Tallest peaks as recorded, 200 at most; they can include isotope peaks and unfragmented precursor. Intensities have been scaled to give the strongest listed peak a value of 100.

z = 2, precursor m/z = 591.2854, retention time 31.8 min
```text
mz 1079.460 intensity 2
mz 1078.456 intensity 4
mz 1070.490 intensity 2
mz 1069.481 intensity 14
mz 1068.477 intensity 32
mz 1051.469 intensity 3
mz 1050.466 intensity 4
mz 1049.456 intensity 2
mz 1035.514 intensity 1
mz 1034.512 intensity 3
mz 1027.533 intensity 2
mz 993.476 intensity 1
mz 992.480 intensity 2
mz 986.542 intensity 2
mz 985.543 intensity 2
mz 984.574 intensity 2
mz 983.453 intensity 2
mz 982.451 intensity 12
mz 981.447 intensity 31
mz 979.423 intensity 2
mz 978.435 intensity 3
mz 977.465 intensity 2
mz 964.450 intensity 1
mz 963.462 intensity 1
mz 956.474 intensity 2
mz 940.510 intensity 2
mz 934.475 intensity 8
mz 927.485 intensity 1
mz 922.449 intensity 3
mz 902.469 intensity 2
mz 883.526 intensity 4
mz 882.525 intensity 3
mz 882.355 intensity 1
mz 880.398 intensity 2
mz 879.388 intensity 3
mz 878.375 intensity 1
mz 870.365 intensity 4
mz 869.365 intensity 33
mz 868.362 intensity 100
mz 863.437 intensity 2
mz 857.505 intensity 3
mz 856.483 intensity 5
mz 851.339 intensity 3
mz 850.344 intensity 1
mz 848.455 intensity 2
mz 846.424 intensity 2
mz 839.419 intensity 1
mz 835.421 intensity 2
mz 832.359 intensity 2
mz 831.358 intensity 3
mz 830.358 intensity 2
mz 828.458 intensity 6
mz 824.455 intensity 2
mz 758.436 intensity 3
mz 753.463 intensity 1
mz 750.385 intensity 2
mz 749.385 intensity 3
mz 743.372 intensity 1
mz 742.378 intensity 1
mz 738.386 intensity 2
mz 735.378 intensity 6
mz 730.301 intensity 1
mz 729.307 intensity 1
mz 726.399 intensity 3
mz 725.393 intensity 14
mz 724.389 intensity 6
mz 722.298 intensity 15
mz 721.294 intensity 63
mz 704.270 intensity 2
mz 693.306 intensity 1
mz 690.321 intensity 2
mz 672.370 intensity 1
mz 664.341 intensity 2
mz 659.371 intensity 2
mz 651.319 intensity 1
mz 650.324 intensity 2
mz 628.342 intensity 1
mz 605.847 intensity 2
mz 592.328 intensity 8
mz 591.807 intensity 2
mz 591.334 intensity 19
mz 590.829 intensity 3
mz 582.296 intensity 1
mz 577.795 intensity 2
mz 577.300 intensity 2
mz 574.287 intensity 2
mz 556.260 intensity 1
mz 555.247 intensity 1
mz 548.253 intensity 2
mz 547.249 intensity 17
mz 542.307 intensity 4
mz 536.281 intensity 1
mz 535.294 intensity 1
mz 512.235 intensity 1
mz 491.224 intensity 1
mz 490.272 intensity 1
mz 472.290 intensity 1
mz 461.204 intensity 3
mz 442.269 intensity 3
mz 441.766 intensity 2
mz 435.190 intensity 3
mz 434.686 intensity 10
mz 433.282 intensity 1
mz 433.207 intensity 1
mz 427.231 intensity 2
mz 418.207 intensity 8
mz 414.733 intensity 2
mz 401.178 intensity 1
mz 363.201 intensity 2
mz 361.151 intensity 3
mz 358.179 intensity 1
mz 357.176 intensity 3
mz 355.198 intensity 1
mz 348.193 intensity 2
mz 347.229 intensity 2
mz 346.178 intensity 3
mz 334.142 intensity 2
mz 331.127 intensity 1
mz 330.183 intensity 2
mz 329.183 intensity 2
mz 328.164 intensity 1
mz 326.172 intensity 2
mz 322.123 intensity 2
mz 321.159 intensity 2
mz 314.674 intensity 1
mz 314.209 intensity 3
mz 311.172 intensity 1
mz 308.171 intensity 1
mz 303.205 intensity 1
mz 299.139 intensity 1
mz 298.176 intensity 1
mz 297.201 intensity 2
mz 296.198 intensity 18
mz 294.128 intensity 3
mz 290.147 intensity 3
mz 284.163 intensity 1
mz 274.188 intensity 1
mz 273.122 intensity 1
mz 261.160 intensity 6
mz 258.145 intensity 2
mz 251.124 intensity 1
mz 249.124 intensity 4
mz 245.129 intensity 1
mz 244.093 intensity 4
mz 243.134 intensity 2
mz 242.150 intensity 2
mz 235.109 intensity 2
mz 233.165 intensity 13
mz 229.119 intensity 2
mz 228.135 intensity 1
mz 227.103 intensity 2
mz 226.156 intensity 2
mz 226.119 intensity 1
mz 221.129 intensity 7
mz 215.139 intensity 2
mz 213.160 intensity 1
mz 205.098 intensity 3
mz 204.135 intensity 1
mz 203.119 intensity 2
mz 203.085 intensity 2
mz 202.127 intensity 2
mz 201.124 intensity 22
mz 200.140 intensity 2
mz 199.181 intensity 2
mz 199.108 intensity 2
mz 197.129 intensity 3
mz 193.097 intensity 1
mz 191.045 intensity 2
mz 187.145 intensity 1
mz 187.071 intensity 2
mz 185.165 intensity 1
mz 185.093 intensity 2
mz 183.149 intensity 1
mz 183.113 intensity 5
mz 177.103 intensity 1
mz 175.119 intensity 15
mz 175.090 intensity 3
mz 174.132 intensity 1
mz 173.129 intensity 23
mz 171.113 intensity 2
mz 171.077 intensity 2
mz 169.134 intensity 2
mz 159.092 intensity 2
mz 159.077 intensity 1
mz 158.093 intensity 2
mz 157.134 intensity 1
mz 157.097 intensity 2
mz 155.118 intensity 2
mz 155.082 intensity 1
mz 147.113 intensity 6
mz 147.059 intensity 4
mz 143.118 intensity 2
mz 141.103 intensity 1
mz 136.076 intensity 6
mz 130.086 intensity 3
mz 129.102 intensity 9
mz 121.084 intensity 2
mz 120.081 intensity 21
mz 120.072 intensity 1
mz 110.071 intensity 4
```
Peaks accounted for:
| m/z | ion |
|---|---|
| 120.081 | imm. F |
| 121.084 | imm. F iso1 |
| 158.093 | y1-NH3 |
| 173.129 | a2 |
| 174.132 | a2 iso1 |
| 175.119 | y1 |
| 183.113 | b2-H2O |
| 201.124 | b2 |
| 202.127 | b2 iso1 |
| 233.165 | int. IF-CO |
| 244.093 | int. QD |
| 261.160 | int. IF |
| 273.122 | y2-NH3 |
| 290.147 | y2 |
| 294.128 | int. FC(pam)-CO |
| 296.198 | b3-H2O |
| 297.201 | b3-H2O iso1 |
| 314.209 | b3 |
| 322.123 | int. FC(pam) |
| 330.183 | int. SIF-H2O |
| 348.193 | int. SIF |
| 361.151 | y5^2 |
| 401.178 | y3-NH3 |
| 418.207 | y3 |
| 434.686 | y6^2 |
| 435.190 | y6^2 iso1 |
| 491.224 | y7^2 |
| 547.249 | y4 |
| 548.253 | y4 iso1 |
| 704.270 | y5-NH3 |
| 721.294 | y5 |
| 722.298 | y5 iso1 |
| 851.339 | y6-NH3 |
| 868.362 | y6 |
| 869.365 | y6 iso1 |
| 870.365 | y6 iso2 |
| 981.447 | y7 |
| 982.451 | y7 iso1 |
| 983.453 | y7 iso2 |
| 1050.466 | y8-H2O |
| 1051.469 | y8-H2O iso1 |
| 1068.477 | y8 |
| 1069.481 | y8 iso1 |
| 1070.490 | y8 iso2 |
Proposed sequence: LSIFC(pam)EQDR - 90%
Modified residues: propionamide on C5; Chemical formula: C50H80N14O17S; Theoretical neutral mass: 1180.5547 Da; Mass error: +1.3 ppm; Matched intensity: 59%; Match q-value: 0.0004; Species: Homo sapiens; Measured neutral mass: 1180.556 Da; Order not fixed by the main ion series: none

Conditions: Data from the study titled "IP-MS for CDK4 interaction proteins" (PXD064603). Taxon: Homo sapiens. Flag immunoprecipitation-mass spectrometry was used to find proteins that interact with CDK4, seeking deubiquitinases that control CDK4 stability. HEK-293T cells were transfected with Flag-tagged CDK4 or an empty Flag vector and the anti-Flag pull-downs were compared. Recorded for this sample: strain: HEK-293T; material: cells; genotype: Flag empty vector; treatment: anti-Flag immunoprecipitation; time: 48 h after transfection; extract: Flag M2-agarose pull-down, SDS-PAGE. Protein cleavage by trypsin. Precursors were fragmented using HCD; instrument: Orbitrap Fusion Lumos.